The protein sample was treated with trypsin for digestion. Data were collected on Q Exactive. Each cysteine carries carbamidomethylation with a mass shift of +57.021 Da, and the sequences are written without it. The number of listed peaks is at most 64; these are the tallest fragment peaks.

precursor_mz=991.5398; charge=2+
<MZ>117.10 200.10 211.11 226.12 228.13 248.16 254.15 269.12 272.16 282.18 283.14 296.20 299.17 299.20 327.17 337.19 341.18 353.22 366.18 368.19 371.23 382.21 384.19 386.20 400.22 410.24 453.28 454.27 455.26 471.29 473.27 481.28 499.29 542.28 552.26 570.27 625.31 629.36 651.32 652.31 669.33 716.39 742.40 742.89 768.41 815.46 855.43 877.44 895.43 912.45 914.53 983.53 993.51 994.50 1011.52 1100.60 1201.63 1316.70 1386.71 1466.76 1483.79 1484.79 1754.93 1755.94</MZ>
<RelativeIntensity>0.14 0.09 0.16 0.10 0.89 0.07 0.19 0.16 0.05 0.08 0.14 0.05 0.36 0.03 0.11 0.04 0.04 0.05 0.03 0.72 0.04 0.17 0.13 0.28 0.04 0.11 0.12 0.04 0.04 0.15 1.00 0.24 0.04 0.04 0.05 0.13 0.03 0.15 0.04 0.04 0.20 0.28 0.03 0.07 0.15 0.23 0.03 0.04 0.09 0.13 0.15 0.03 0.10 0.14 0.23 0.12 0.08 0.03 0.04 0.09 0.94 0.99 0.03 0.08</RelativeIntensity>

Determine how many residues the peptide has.
The peptide is 19 residues long.

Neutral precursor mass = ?
M = (m/z − 1.00728) × 2 = 1981.065 Da.

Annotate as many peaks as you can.
248.16	y2 +TK
473.27	y4 +PQ
629.36	y6 +GV
716.39	y7 +S
815.46	y8 +V
914.53	y9 +V
1100.60	y10 +W
1483.79	y14
742.40	y14++
1754.93	y17 +ASI
228.13	b2 +VQ
299.17	b3 +A
386.20	b4 +S
499.29	b5 +I
455.26	y4-H2O
1466.76	y14-NH3
211.11	b2-NH3
368.19	b4-H2O
481.28	b5-H2O
471.29	a5
200.10	int(QA)
226.12	int(PQ)
254.15	int(GVP)
272.16	int(ASI)
282.18	int(IPA)
283.14	int(PAN)
327.17	int(PQT)
341.18	int(SGVP)
382.21	int(GVPQ)
384.19	int(PANT)
400.22	int(QASI)
570.27	int(PANTW)
669.33	int(PANTWV)
1484.79	y14 iso1

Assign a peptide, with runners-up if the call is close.
VQASIPANTWVVSGVPQTK
Assignment confidence: very high
Runners-up: none close

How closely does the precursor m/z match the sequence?
The deviation from the calculated m/z of 991.5389 is +0.9 ppm.

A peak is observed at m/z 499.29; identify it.
Peak m/z 499.29 -> b5: the first 5 residues (VQASI), charge 1+.

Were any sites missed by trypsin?
No.

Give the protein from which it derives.
Nascent polypeptide-associated complex subunit beta (SHCRBa_035_H11_F_100, A0A059Q2D6, Saccharum hybrid), residues 73 to 91 (other genes whose proteins hold it: 2).